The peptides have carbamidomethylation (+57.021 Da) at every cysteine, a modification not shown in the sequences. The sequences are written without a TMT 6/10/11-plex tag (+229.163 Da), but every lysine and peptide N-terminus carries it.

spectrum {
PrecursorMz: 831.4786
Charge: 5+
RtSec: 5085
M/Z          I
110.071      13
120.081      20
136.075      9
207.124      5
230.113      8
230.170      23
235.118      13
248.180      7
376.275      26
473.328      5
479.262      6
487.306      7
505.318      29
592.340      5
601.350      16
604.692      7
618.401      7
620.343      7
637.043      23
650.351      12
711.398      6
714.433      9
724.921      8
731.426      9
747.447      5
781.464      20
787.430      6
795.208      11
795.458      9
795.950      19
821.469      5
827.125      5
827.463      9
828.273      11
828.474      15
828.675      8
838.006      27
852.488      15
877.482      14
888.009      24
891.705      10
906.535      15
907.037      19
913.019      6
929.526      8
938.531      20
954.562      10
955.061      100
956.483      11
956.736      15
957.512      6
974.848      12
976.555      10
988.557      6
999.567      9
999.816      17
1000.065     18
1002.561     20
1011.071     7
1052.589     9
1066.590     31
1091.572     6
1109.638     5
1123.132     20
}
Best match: GSLNINEFKELATQQLPHLLKDVGSLDEK
Confidence: 0.99
Monoisotopic mass: 4152.3606 Da
Mass error: -1.0 ppm
Share of listed intensity explained: 72%
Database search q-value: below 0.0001
Precursor neutral mass: 4152.357 Da
Ion assignments:
- immonium H, 110.071
- immonium F, 120.081
- internal-PH-CO, 207.124
- internal-TQ, 230.113
- intact tag, 230.170
- internal-PH, 235.118
- y1+, 376.275
- b3+, 487.306
- y2+, 505.318
- b4+, 601.350
- y12+++, 604.692
- y3+, 620.343
- y13+++, 637.043
- b5+, 714.433
- y9++, 724.921
- b9++, 731.426
- y10++, 781.464
- b10-NH3++, 787.430
- b10++, 795.950
- b18+++, 827.125
- b18+++ isotope, 827.463
- b6+, 828.474
- y11++, 838.006
- b11++, 852.488
- y6+, 877.482
- b12++, 888.009
- y12++, 906.535
- y12++ isotope, 907.037
- b13-H2O++, 929.526
- b13++, 938.531
- y13++, 955.061
- b7+, 957.512
- y7+, 976.555
- b14++, 1002.561
- b15++, 1066.590
- y8+, 1091.572
- b16++, 1123.132

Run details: Sample: Mus musculus. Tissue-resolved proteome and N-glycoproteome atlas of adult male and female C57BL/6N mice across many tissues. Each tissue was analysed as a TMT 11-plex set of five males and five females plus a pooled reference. Sample conditions: strain: C57BL/6N; sex: male and female mixed in TMT set. Proteins were subjected to digestion with trypsin. The instrument was Orbitrap Exploris 240, and the fragmentation method was HCD.